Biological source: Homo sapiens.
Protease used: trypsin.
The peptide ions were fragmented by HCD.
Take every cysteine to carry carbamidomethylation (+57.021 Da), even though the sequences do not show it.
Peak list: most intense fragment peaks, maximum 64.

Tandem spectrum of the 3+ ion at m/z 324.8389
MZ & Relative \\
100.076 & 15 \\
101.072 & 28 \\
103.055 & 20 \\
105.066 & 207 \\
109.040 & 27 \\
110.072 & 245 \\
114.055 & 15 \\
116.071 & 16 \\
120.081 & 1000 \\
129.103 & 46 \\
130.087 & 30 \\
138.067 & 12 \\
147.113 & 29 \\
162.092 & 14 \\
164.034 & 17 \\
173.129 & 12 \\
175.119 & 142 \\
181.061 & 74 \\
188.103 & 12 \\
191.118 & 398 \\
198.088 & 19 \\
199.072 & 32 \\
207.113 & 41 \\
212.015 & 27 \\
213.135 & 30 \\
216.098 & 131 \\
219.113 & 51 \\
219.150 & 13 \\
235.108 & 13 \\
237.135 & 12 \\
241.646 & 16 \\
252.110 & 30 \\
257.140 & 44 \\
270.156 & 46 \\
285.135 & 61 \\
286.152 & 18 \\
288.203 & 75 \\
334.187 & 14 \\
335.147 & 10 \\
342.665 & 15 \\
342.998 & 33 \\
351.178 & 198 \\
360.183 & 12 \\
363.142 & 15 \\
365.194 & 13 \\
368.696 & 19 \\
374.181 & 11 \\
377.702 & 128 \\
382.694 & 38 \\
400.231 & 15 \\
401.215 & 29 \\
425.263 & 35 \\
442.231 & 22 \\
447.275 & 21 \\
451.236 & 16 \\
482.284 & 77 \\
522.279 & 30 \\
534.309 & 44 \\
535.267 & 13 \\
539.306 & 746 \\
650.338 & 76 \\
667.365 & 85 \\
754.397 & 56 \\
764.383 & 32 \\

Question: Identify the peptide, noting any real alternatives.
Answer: AFSQGGHLR
Probability correct: 99%

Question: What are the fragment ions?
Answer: 101.072 = imm. Q; 110.072 = imm. H; 120.081 = imm. F; 175.119 = y1; 188.103 = internal SQ-CO; 191.118 = a2; 198.088 = internal SQ-H2O; 207.113 = internal FS-CO; 213.135 = y3 2+; 216.098 = internal SQ; 219.113 = b2; 235.108 = internal FS; 241.646 = y4 2+; 252.110 = internal GGH; 270.156 = y5 2+; 288.203 = y2; 334.187 = y6 2+; 365.194 = internal GGHL; 368.696 = y7-H2O 2+; 377.702 = y7 2+; 425.263 = y3; 442.231 = y8-H2O 2+; 451.236 = y8 2+; 482.284 = y4; 522.279 = y5-NH3; 539.306 = y5; 650.338 = y6-NH3; 667.365 = y6; 754.397 = y7

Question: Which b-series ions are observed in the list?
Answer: b2.

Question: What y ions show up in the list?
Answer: y1, y2, y3, y4, y5, y6, y7 and y8.